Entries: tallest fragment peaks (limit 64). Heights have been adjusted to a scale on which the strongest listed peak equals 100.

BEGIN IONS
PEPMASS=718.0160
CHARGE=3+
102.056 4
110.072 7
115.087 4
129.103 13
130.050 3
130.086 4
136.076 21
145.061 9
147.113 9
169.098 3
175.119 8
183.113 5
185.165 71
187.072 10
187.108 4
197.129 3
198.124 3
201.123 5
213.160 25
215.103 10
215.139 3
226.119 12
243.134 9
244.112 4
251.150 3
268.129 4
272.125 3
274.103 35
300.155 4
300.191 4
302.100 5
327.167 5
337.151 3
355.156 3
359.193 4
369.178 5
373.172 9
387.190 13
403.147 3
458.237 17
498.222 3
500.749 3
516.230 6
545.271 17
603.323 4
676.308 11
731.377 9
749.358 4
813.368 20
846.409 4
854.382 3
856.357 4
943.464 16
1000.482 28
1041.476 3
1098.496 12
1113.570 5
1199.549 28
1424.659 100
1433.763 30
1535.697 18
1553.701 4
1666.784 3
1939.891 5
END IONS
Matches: none found
Neutral mass: 2151.026 Da

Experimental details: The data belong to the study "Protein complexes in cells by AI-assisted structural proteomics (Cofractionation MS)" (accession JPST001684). Species: Bacillus subtilis subsp. subtilis str. 168. Experimental condition: strain: 168. Cleavage enzyme: trypsin. Acquisition instrument: Q Exactive.